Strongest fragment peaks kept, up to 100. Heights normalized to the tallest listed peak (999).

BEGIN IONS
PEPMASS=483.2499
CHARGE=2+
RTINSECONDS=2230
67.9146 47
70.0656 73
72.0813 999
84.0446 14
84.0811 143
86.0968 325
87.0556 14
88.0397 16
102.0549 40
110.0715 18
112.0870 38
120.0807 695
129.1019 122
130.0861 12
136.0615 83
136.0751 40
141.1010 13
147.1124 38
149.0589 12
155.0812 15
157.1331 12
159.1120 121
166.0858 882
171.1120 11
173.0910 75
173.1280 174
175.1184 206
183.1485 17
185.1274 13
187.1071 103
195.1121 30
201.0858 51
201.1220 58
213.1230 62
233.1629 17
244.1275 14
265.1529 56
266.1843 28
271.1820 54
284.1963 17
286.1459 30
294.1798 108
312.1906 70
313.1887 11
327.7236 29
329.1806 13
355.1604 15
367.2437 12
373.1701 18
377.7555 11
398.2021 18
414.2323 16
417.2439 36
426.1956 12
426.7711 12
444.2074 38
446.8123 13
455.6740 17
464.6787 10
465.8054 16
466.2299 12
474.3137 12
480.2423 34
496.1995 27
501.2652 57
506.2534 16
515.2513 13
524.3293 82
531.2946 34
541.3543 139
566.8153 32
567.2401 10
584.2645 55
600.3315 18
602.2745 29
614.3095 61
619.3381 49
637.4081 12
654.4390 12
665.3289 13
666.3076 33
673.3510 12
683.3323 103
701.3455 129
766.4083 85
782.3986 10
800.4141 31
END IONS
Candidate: AEKDAVSVF (confidence 99%)
Calculated monoisotopic mass: 964.4866 Da; Bonds covered: 7 of 8; Species: Saccharomyces cerevisiae; Residues whose order the peaks leave open: A1-E2
Fragment ions:
imm(V)	72.08
imm(E-H2O)	84.04
imm(K-NH3)	84.08
imm(D)	88.04
imm(E)	102.05
imm(F)	120.08
internal VS-CO	159.11
y(1)	166.09
internal AV	171.11
a(2)	173.09
internal VS	187.11
b(2)	201.09
internal KD	244.13
y(2)	265.15
b(3)	329.18
internal EKD-H2O	355.16
internal EKD	373.17
internal KDAV	414.23
b(4)-H2O	426.20
b(4)	444.21
b(5)	515.25
b(6)	614.31
a(7)	673.35
b(7)-H2O	683.33
b(7)	701.35
b(8)-H2O	782.40
b(8)	800.41

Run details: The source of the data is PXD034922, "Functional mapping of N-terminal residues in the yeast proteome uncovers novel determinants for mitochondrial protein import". Organism of origin: Saccharomyces cerevisiae. Recorded for this sample: strain: BY4741; material: cells; genotype: ARD1-protein A tagged; treatment: bait Ard1p (NatA); extract: IgG affinity purification of translating ribosomes (sel-TRAP). The protease here was trypsin. Fragmentation was carried out by HCD, with Q Exactive as the instrument.